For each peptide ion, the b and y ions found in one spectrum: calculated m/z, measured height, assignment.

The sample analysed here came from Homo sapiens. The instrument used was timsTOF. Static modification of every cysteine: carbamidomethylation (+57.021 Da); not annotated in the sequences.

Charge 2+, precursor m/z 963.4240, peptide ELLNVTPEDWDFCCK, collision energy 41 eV
243.134: 39 [b2]
307.143: 32 [y2]
356.218: 45 [b3]
467.174: 31 [y3]
470.261: 59 [b4]
569.329: 100 [b5]
614.242: 32 [y4]
670.377: 99 [b6]
729.269: 29 [y5]
896.472: 22 [b8]
915.349: 29 [y6]
1011.499: 18 [b9]
1030.376: 37 [y7]
1256.471: 94 [y9]
1312.606: 41 [b11]
1357.519: 83 [y10]
1456.587: 19 [y11]
1570.630: 23 [y12]

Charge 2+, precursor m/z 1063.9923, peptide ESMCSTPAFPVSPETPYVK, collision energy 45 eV
506.297: 39 [y4]
696.233: 34 [b6]
793.286: 40 [b7]
833.440: 100 [y7]
920.472: 31 [y8]
1011.391: 59 [b9]
1116.594: 55 [y10]
1263.662: 23 [y11]
1294.544: 46 [b12]
1431.752: 25 [y13]

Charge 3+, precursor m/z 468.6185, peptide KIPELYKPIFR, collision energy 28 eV
242.186: 25 [b2]
266.666: 24 [y4²⁺]
322.187: 35 [y2]
330.713: 19 [y5²⁺]
339.239: 13 [b3]
412.245: 21 [y6²⁺]
435.271: 24 [y3]
468.282: 12 [b4]
468.787: 37 [y7²⁺]
532.324: 100 [y4]
533.308: 27 [y8²⁺]
581.366: 11 [b5]
581.835: 74 [y9²⁺]
638.377: 14 [y10²⁺]
660.419: 80 [y5]
744.429: 15 [b6]
823.482: 37 [y6]
872.524: 9 [b7]
936.567: 26 [y7]
1065.609: 21 [y8]
1162.662: 10 [y9]

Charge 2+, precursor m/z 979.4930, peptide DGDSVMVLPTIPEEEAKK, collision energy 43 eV
474.183: 20 [b5]
605.224: 22 [b6]
704.292: 100 [b7]
817.376: 18 [b8]
830.425: 28 [y7]
1141.610: 20 [y10]
1254.694: 25 [y11]
1484.803: 20 [y13]

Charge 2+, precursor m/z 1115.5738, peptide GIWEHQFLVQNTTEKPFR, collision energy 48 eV
547.335: 54 [y4]
623.294: 47 [b5]
751.352: 64 [b6]
898.421: 71 [b7]
992.516: 100 [y8]
1011.505: 92 [b8]
1120.575: 69 [y9]